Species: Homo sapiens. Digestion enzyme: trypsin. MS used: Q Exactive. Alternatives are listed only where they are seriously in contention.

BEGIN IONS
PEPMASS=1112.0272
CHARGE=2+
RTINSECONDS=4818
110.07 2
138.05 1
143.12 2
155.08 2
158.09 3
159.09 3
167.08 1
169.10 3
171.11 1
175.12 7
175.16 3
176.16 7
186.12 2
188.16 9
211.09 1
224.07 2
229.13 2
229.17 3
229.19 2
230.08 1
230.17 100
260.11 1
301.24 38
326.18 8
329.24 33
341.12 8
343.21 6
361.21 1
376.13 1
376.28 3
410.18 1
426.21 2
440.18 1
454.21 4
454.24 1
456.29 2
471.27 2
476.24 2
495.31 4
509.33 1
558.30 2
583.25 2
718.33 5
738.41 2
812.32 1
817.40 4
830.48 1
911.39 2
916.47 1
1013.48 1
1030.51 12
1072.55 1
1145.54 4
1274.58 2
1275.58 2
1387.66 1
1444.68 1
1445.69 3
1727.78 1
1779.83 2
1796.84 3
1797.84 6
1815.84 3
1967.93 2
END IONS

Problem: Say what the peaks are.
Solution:
| m/z | ion |
|---|---|
| 175.12 | y1 |
| 343.21 | y3 |
| 471.27 | y4 |
| 558.30 | y5 |
| 718.33 | y6 |
| 817.40 | y7 |
| 916.47 | y8 |
| 1030.51 | y9 |
| 1145.54 | y10 |
| 1274.58 | y11 |
| 1387.66 | y12 |
| 1444.68 | y13 |
| 329.24 | b1 |
| 158.09 | y1-NH3 |
| 229.13 | y2-NH3 |
| 326.18 | y3-NH3 |
| 454.24 | y4-NH3 |
| 1013.48 | y9-NH3 |
| 1796.84 | y16-H3PO4 |
| 495.31 | b3-H3PO4 |
| 738.41 | b5-H3PO4 |
| 301.24 | a1 |
| 143.12 | int. GL-CO |
| 169.10 | int. PA |
| 171.11 | int. GL |
| 230.08 | int. DN |
| 260.11 | int. VC[Carbamidomethyl] |
| 376.13 | int. C[Carbamidomethyl]SQ |
| 159.09 | imm W |
| 230.17 | tag ion |
| 1275.58 | y11 M+1 |

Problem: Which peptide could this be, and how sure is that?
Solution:
1. [TMT6plex]-VPS[Phospho]WGLEDNVVC[Carbamidomethyl]SQPAR - confident, 99%